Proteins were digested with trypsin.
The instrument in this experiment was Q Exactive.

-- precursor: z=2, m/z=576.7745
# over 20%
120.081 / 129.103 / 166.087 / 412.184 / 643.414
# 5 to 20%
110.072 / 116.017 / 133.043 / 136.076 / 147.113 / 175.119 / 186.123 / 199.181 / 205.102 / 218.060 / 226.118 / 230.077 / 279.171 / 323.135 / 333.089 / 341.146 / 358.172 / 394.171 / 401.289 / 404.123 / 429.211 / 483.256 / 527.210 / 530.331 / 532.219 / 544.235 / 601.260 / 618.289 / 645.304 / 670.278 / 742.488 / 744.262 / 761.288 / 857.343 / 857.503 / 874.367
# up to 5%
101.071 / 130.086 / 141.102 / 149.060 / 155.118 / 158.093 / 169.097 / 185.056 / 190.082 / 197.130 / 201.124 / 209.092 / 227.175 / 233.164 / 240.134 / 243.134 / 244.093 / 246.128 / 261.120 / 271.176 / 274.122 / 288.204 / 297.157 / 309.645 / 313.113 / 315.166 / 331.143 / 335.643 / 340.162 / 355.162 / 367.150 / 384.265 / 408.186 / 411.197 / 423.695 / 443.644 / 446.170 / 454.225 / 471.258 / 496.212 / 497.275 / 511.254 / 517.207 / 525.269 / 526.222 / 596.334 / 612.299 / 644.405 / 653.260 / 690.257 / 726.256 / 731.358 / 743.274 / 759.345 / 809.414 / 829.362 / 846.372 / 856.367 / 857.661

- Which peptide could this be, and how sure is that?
  DNKADGC[+57.0215]LLF
Chance of being right: 99%

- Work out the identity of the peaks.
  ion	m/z
imm F	120.081
imm C(cam)	133.043
y1	166.087
LL-CO internal	199.181
GC[+57.0215] internal	218.060
LL internal	227.175
b2	230.077
ADG internal	244.093
C[+57.0215]L-CO internal	246.128
C[+57.0215]L internal	274.122
y2	279.171
KAD internal	315.166
GC[+57.0215]L internal	331.143
DGC[+57.0215] internal	333.089
b3-H2O	340.162
b3-NH3	341.146
b3	358.172
ADGC[+57.0215] internal	404.123
b4-H2O	411.197
b4-NH3	412.184
b4	429.211
DGC[+57.0215]L internal	446.170
b5-H2O	526.222
b5-NH3	527.210
b5	544.235
b6	601.260
b7-H2O	743.274
b7-NH3	744.262
b7	761.288
a8	846.372
b8-H2O	856.367
b8-NH3	857.343
b8	874.367

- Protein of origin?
  Benzoyl-CoA reductase, subunit C (HMPREF9195_01437, A0AA87NRR8, Treponema medium), residues 316 to 325.

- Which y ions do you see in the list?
  y1 and y2.